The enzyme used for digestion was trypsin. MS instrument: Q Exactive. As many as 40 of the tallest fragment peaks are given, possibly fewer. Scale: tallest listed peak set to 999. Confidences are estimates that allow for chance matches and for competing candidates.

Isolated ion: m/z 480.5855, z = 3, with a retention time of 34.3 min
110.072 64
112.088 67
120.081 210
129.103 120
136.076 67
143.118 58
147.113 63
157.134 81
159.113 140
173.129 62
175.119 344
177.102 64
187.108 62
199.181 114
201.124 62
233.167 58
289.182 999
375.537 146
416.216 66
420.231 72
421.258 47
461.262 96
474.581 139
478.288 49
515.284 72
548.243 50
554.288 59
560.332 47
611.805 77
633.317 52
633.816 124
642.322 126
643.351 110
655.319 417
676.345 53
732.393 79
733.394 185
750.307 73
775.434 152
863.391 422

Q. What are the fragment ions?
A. 175.119 -> y1, 478.288 -> y3, 289.182 -> y4++, 420.231 -> y6++, 375.537 -> y8+++, 201.124 -> b2, 863.391 -> b7, 633.317 -> b10++, 461.262 -> y3-NH3, 560.332 -> y4-NH3, 554.288 -> y8-NH3++, 611.805 -> y9-NH3++, 655.319 -> y10-NH3++, 173.129 -> a2, 474.581 -> precursor-H2O+++, 112.088 -> immonium R-NH3, 120.081 -> immonium F

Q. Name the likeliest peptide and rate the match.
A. LSDREFDVFRR - near certain, 99%